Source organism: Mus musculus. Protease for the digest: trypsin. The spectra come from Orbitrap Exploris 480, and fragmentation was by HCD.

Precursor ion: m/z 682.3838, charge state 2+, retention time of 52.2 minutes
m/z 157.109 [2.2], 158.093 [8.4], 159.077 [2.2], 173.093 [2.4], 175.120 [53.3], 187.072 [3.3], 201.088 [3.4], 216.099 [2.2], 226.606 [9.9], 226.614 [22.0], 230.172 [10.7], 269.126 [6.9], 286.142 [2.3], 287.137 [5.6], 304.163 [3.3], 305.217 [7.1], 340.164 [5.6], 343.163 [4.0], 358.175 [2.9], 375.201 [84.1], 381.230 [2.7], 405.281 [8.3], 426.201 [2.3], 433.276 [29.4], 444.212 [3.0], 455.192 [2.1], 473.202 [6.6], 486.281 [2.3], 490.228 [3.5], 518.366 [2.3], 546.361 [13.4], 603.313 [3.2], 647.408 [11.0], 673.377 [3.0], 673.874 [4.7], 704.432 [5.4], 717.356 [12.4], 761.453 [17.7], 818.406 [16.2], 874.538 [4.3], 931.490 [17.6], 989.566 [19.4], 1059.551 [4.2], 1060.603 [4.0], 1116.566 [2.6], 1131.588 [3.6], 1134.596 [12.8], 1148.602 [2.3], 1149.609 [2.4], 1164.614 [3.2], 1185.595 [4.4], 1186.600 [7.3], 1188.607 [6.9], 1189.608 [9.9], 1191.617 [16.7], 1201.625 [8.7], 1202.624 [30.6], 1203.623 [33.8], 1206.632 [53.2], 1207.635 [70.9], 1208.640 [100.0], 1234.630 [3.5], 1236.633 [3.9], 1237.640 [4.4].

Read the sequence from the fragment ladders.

The precursor is at m/z 682.3838, its charge is 2+, and its neutral mass is 1362.753 Da.

From a start of water plus a proton (19.018), the y ions read from the C-terminal end:
y1 175.120: +156.102 = R
y2 304.163: +129.043 = E
y3 375.201: +71.038 = A
y4 490.228: +115.027 = D
y5 603.313: +113.085 = L/I
y ion 717.356: +114.043 = tentatively N, or G + G
y ion 818.406: +101.050 = T
y ion 931.490: +113.084 = L/I
Whole peptide (MH+) minus the last y ion: 432.27 = Q with the terminal +304.21

b series, reading in from the N-terminus, initial value a proton (1.007):
b1 433.276: +432.269 = Q with the terminal +304.21
b2 546.361: +113.085 = L/I
b3 647.408: +101.047 = T
b4 704.432: +57.024 = G
b5 761.453: +57.021 = G
b6 874.538: +113.085 = L/I
b7 989.566: +115.028 = D
b8 1060.603: +71.037 = A
From the end of the b ladder to the whole peptide (MH+, less water): 285.15 = maybe E + R, or V + W; order not shown

Match: [TMTpro]-QLTGGLDAER, calculated mass 1362.743 Da. The steps do not tell L from I, so the letters chosen there are not shown by the ladders.

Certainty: 0.99
Annotation:
* 157.109 = y1-H2O
* 158.093 = y1-NH3
* 159.077 = int TG
* 173.093 = int AE-CO
* 175.120 = y1
* 187.072 = int DA
* 201.088 = int AE
* 216.099 = int TGG
* 286.142 = int GLD
* 287.137 = y2-NH3
* 304.163 = y2
* 305.217 = intact tag
* 343.163 = int GGLD
* 358.175 = y3-NH3
* 375.201 = y3
* 405.281 = a1
* 433.276 = b1
* 473.202 = y4-NH3
* 490.228 = y4
* 518.366 = a2
* 546.361 = b2
* 603.313 = y5
* 647.408 = b3
* 673.377 = precursor-H2O++
* 673.874 = precursor-NH3++
* 704.432 = b4
* 717.356 = y7
* 761.453 = b5
* 818.406 = y8
* 874.538 = b6
* 931.490 = y9
* 989.566 = b7
* 1060.603 = b8